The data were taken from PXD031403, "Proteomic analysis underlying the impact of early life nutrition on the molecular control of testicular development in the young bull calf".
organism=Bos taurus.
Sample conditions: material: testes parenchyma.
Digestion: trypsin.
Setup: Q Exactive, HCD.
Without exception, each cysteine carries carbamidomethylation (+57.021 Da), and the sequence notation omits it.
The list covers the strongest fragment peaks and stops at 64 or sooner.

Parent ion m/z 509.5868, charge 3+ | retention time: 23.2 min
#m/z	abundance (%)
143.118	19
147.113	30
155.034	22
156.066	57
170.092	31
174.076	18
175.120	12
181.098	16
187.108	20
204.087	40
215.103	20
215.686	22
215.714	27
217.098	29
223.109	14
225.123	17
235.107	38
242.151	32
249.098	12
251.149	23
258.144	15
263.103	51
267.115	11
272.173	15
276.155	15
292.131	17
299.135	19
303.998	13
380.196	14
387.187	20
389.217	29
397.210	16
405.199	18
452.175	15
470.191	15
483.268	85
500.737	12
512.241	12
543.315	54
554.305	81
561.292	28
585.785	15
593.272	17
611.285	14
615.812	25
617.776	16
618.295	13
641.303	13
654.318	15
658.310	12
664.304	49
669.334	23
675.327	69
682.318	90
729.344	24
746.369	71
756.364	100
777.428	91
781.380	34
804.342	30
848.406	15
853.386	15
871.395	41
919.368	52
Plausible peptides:
- LHEGSSAVANGVEEK	99%
Mods: none
Calculated mass: 1525.7372 Da
Error: +0.9 ppm
Bonds covered: 11 of 14
From protein: Septin 9 (SEPTIN9, A0A3Q1MB56)
Residues whose order the peaks leave open: L1-H2, G4-S6
Marked peaks: y1 147.113, internal AVA 242.151, b2 251.149, y2-H2O 258.144, y2 276.155, b3 380.196, y3-H2O 387.187, y3 405.199, b11++ 512.241, y5 561.292, b6-H2O 593.272, b6 611.285, b13-NH3++ 617.776, a7 654.318, y6-NH3 658.310, b7-H2O 664.304, y6 675.327, b7 682.318, y7-NH3 729.344, y7 746.369, b8 781.380
Probable second peptide in the scan: FDSDAPNPR (2+, m/z 509.73): y1 175.120, b2 263.103, y2 272.173, y4 483.268, y5 554.305, y6 669.334, y7 756.364, y8 871.395